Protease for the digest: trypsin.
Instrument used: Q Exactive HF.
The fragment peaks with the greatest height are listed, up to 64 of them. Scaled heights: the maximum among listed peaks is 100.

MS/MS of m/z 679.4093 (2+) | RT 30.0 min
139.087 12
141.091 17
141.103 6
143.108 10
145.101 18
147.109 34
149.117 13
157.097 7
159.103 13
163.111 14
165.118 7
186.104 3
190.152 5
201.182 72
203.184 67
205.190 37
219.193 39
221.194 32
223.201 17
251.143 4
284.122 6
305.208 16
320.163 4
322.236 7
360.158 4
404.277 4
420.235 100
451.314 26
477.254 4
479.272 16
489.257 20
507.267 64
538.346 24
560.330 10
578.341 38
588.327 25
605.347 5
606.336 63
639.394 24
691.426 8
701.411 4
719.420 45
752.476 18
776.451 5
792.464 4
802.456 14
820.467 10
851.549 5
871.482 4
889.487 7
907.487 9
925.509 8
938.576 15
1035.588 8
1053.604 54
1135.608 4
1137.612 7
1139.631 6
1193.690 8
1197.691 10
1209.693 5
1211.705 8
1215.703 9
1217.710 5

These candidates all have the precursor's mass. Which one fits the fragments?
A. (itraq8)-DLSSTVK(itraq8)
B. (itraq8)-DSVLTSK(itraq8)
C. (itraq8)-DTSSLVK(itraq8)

The answer is (itraq8)-DSVLTSK(itraq8), option B. The b and y ion matches total 4 for A, 11 for B and 4 for C.

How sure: confident
Ions assigned: 305.208 (cleaved tag), 420.235 (b1), 451.314 (y1), 479.272 (a2), 489.257 (b2-H2O), 507.267 (b2), 538.346 (y2), 578.341 (a3), 588.327 (b3-H2O), 606.336 (b3), 639.394 (y3), 691.426 (a4), 701.411 (b4-H2O), 719.420 (b4), 752.476 (y4), 802.456 (b5-H2O), 820.467 (b5), 851.549 (y5), 889.487 (b6-H2O), 938.576 (y6)